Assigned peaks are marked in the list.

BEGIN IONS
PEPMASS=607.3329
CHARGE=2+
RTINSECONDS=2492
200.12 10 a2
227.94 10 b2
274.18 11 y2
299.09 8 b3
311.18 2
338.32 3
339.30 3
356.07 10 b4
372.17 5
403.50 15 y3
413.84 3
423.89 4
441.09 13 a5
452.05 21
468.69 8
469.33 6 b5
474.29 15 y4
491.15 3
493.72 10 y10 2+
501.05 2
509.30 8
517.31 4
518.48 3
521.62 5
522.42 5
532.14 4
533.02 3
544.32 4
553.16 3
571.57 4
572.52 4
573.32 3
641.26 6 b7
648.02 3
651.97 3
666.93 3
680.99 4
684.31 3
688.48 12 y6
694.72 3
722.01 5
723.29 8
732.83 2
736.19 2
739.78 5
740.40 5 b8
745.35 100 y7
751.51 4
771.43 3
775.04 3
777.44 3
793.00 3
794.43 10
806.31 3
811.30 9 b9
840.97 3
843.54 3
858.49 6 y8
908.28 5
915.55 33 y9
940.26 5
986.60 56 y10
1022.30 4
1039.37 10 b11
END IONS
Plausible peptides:
1. (cam)-GIAGLGDVAEVR, probability 60%

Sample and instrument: This one is from Mus musculus. Sample conditions: material: heart ventricle lysate. Proteolytic enzyme: trypsin. Instrument used: LTQ Orbitrap Discovery. Fragmentation used: CID. Fragments were measured at unit resolution, so match them within 0.5 m/z.